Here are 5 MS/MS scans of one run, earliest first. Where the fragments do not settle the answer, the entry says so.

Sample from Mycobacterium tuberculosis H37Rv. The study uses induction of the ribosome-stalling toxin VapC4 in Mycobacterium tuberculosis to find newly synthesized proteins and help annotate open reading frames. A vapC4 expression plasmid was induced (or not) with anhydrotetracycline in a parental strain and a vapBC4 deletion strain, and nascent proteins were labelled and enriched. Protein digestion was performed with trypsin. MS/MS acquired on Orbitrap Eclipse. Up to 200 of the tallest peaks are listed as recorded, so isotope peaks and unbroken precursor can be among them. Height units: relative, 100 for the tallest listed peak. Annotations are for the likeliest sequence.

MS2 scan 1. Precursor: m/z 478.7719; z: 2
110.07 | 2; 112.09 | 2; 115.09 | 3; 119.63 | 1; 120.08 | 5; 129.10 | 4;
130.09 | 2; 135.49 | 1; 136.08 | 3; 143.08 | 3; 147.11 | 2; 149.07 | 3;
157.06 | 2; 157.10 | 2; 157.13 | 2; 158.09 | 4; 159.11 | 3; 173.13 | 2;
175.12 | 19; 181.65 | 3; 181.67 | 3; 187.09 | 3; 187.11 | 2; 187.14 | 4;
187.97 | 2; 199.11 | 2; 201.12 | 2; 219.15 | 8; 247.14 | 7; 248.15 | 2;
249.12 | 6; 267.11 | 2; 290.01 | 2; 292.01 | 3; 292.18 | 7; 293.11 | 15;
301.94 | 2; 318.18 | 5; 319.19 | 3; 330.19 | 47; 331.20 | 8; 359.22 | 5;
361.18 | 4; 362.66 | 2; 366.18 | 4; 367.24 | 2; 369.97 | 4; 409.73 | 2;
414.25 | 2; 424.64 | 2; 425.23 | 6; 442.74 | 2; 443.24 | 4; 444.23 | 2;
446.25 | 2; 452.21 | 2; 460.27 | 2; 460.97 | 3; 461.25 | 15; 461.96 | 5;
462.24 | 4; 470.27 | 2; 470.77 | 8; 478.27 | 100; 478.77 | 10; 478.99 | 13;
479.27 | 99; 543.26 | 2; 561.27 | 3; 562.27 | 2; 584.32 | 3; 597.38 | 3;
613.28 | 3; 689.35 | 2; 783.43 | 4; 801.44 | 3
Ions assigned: nothing assigned
Candidate peptides: not identified
Neutral mass: 955.529 Da

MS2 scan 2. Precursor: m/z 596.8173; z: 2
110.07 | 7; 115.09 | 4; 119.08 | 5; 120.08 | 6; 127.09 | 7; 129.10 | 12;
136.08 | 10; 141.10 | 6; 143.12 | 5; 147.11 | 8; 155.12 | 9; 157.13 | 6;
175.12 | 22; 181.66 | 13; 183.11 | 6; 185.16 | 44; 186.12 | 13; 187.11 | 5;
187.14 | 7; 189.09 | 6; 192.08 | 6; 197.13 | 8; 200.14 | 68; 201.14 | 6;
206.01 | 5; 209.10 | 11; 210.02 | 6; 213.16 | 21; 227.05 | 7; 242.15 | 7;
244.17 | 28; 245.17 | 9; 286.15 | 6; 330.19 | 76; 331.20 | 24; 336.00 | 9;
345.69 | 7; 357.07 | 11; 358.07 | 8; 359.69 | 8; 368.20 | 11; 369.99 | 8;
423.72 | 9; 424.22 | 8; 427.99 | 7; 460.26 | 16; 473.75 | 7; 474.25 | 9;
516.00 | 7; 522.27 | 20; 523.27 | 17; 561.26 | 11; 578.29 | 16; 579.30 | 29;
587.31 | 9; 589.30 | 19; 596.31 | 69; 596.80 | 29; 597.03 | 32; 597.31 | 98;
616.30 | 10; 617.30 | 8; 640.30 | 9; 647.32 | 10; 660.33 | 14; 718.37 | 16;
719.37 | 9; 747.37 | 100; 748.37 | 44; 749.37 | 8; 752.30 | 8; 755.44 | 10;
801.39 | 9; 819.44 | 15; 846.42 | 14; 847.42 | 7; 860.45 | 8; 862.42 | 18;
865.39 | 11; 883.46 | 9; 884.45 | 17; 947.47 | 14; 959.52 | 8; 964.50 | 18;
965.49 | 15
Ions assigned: nothing assigned
Candidate peptides: not identified
Neutral mass: 1191.620 Da

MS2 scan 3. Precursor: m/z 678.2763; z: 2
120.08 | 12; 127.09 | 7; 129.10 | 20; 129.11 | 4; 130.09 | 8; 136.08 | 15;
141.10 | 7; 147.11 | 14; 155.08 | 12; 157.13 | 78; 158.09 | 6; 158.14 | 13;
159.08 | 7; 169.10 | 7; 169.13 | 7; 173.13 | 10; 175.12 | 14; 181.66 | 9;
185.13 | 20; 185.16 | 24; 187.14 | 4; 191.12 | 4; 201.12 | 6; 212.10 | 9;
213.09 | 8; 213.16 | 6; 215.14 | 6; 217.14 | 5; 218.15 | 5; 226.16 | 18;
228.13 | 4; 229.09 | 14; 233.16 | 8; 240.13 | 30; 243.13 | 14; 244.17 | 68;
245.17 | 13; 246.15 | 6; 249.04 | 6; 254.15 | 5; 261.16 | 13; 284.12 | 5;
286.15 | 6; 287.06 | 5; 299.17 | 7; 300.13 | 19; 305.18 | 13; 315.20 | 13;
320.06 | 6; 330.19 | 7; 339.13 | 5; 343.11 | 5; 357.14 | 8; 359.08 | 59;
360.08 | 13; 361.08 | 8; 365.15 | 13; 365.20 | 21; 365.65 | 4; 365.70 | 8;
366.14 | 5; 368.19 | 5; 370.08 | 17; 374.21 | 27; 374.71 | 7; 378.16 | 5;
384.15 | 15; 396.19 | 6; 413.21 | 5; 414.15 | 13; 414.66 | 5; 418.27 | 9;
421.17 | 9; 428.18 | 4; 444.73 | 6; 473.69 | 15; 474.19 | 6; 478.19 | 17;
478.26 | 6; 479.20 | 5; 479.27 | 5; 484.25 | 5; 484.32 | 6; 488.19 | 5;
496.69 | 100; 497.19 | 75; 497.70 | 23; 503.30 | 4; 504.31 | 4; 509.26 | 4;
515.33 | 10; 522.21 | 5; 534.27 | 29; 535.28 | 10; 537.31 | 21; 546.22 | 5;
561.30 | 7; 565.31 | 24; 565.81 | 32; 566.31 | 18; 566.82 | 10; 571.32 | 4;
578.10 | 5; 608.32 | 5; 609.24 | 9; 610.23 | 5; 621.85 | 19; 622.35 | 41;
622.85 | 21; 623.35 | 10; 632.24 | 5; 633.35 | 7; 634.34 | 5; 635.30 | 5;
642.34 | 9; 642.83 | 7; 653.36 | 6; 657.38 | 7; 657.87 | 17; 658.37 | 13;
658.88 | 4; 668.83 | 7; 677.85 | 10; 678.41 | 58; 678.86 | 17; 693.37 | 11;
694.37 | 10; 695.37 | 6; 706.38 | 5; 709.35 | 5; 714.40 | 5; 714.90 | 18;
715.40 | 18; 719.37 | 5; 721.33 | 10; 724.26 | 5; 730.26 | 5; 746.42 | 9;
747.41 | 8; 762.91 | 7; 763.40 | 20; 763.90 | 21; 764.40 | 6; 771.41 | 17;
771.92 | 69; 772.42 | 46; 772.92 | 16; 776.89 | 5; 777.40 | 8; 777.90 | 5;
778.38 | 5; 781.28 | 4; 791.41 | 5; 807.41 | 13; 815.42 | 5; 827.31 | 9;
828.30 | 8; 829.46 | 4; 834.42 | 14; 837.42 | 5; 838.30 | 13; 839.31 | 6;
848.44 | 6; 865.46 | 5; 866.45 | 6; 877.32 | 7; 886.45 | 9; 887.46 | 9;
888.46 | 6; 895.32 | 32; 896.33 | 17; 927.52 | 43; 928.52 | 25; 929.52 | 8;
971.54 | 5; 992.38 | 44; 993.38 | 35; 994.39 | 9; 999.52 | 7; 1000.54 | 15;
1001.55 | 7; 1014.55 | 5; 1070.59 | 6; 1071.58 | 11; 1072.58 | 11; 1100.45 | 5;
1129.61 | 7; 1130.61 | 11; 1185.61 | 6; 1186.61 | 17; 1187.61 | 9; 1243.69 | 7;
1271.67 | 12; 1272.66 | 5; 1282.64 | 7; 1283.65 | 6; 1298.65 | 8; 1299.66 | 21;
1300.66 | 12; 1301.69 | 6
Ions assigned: nothing assigned
Candidate peptides: unassigned
Neutral mass: 1354.538 Da
Some peaks fit a peptide that may have been co-isolated: APDGSPDTVAVIGR/2 at m/z 677.85, with b2 (169.10) | y1 (175.12) | b3 (284.12) | b5 (428.18) | y5 (515.33) | y9 (927.52) | y10 (1014.55) | y11 (1071.58) | y12 (1186.61) | y13 (1283.65)

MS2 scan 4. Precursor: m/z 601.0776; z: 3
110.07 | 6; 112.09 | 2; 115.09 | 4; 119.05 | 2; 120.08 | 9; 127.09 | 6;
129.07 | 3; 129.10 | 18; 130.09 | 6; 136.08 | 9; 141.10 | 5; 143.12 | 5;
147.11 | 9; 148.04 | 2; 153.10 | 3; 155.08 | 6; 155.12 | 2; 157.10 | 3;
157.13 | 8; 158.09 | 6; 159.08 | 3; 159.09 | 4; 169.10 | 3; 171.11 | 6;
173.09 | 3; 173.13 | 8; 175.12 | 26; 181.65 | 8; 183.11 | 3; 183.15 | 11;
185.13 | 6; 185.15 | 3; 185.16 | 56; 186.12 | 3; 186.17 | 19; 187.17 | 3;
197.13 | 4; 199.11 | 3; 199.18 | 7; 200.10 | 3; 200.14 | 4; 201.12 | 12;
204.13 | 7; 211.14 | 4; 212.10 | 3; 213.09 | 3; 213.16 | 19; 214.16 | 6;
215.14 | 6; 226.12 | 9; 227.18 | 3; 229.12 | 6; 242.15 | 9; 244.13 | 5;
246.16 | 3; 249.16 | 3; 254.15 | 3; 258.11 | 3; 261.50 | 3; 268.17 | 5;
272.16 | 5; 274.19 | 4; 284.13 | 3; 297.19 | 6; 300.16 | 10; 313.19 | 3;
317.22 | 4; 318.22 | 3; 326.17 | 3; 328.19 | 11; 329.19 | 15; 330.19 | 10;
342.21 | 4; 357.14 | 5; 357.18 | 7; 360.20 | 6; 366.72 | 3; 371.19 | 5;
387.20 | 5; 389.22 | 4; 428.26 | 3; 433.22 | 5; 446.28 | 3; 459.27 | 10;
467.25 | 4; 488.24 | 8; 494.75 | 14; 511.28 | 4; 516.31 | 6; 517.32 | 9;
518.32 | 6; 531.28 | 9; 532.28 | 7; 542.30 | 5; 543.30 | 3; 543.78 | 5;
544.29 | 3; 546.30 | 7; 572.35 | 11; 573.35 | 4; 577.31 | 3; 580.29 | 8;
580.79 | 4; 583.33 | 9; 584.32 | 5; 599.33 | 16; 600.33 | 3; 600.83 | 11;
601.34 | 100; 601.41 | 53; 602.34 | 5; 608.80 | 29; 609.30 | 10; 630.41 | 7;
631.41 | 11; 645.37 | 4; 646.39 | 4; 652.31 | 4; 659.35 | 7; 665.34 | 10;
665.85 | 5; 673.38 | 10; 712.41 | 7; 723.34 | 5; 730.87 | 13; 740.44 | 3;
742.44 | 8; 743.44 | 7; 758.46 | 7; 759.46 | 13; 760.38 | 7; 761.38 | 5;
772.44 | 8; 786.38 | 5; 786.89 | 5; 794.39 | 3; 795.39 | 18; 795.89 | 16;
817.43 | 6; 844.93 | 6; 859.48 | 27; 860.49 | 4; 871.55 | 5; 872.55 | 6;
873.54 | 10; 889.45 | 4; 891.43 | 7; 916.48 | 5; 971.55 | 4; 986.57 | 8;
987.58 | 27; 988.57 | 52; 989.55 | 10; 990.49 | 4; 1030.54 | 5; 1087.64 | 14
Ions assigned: nothing assigned
Candidate peptides: no reliable match
Neutral mass: 1800.211 Da

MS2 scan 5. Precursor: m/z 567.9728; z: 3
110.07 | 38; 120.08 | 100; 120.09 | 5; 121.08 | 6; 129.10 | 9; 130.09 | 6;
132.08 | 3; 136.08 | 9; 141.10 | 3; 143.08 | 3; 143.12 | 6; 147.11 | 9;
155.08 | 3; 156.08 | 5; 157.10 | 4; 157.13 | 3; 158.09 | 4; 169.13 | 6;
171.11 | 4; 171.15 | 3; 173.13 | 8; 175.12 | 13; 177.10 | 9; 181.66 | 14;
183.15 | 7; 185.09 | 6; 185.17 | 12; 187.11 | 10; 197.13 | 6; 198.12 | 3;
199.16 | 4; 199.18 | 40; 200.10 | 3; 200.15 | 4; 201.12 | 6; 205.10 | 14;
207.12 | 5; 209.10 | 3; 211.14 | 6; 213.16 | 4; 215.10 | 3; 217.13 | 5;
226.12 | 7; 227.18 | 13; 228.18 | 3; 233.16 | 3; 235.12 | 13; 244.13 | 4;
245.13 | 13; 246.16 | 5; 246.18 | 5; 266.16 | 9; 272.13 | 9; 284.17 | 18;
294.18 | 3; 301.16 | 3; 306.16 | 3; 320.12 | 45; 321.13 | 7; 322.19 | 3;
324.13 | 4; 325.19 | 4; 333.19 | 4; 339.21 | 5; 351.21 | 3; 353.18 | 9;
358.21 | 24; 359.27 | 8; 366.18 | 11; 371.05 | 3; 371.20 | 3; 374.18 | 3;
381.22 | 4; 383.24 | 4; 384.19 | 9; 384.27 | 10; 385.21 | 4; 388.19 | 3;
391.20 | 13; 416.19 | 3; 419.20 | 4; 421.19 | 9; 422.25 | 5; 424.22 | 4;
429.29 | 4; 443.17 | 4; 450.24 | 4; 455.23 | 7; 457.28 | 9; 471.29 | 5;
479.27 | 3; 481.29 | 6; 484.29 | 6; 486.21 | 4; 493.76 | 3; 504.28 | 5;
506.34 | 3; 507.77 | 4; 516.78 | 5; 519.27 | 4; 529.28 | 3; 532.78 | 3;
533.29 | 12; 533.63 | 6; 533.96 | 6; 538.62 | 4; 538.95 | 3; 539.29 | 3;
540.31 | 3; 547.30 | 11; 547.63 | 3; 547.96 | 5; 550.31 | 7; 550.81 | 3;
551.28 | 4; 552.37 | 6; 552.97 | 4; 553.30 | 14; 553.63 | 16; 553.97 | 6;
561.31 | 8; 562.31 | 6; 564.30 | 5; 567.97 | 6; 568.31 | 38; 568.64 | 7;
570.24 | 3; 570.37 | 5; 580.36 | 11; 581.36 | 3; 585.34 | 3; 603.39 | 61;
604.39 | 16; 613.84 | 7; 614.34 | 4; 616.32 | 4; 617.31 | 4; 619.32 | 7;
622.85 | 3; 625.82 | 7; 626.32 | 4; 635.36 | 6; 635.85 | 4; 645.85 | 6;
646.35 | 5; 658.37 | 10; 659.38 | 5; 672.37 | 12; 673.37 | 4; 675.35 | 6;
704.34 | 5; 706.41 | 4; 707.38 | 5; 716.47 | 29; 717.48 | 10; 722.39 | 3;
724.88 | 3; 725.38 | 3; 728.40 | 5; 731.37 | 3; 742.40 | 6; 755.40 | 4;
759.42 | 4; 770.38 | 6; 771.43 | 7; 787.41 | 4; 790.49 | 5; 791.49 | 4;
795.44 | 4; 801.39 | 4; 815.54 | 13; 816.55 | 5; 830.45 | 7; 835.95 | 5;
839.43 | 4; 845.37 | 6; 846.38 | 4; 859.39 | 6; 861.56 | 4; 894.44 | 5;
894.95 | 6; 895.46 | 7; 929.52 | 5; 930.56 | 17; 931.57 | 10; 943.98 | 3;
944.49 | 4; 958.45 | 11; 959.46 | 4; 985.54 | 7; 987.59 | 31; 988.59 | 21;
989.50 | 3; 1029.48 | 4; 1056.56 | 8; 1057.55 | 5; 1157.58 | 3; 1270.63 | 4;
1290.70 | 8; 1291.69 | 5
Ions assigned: nothing assigned
Candidate peptides: unknown
Neutral mass: 1700.897 Da
Some peaks fit a peptide that may have been co-isolated: FGDVLPFLVK/2 at m/z 567.83, with y1 (147.11) | b2 (205.10) | y2 (246.18) | b3 (320.12) | y3 (359.27) | y5 (603.39) | y6 (716.47) | y7 (815.54) | y8 (930.56) | y9 (987.59)